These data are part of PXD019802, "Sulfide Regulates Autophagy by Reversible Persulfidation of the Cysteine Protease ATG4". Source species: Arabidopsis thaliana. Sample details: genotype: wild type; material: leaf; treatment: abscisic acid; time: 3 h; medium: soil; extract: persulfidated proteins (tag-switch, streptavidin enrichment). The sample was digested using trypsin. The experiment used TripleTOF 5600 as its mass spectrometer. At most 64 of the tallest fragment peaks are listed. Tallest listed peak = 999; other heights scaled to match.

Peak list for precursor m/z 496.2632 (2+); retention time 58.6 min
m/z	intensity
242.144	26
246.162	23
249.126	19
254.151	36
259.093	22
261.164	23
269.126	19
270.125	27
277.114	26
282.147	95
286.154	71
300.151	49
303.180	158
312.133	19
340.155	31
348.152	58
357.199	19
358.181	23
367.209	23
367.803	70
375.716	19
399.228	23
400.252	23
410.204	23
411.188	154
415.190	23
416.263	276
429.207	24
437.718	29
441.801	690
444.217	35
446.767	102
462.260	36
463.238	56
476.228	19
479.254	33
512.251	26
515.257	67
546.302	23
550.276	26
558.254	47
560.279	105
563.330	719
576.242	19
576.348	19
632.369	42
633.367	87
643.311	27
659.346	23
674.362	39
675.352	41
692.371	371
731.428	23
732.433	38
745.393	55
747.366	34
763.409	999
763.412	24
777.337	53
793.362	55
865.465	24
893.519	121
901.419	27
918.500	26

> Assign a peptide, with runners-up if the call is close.
EVAEFIQR
Probability: 0.99

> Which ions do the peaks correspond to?
b3-H2O at 282.147 | y2-NH3 at 286.154 | b3 at 300.151 | y2 at 303.180 | y3-NH3 at 399.228 | b4-H2O at 411.188 | y3 at 416.263 | y4-NH3 at 546.302 | b5-H2O at 558.254 | y4 at 563.330 | y5-H2O at 674.362 | y5-NH3 at 675.352 | y5 at 692.371 | y6-H2O at 745.393 | y6 at 763.409

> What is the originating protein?
Glutamate--glyoxylate aminotransferase 1 (GGAT1, Q9LR30), residues 115 to 122.

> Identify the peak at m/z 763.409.
m/z 763.409 is y6: the last 6 residues (AEFIQR), charge 1+.

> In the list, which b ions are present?
b3.

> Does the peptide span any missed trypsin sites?
Count: 0.